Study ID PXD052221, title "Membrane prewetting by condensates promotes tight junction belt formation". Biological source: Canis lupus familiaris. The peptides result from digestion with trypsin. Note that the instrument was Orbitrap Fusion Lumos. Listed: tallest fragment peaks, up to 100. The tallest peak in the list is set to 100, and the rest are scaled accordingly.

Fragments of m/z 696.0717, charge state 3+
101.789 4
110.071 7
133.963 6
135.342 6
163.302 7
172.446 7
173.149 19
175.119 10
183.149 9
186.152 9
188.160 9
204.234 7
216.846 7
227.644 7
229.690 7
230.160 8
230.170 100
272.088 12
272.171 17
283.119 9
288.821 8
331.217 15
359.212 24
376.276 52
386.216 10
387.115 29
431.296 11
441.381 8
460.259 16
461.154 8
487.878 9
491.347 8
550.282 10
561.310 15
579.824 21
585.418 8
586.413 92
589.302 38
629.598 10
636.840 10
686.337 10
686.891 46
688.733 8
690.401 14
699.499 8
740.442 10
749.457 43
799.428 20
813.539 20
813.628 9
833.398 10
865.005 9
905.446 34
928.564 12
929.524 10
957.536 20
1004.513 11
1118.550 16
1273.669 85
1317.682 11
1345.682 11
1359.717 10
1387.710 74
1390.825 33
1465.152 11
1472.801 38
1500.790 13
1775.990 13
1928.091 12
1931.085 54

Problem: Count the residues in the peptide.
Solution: Length: 12 residues.

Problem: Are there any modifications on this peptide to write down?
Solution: Yes. Modification entry: a TMT 6/10/11-plex tag on the N-terminus, a TMT 6/10/11-plex tag on K5 and a TMT 6/10/11-plex tag on K12.

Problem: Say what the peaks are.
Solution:
y1 376.276
y3 586.413
y4 699.499
y5 813.539
y6 928.564
y9++ 749.457
b1 359.212
b2 460.259
b3 589.302
b6++ 579.824
b7 1273.669
b8 1387.710
b9 1500.790
b10++ 799.428
a1 331.217
a3 561.310
a8 1359.717
a9 1472.801
parent-NH3+++ 690.401
cleaved tag 230.170

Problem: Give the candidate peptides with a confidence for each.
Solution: [TMT6plex]-ETEPK[TMT6plex]DDNLPIK[TMT6plex] - 0.99

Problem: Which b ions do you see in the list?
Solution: b1, b2, b3, b6, b7, b8, b9 and b10.

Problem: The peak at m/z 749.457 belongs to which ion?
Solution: m/z 749.457 is y9++: the last 9 residues (PKDDNLPIK), charge 2+.

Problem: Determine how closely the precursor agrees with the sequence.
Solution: The calculated m/z equals 696.0715; accordingly, the error equals +0.3 ppm.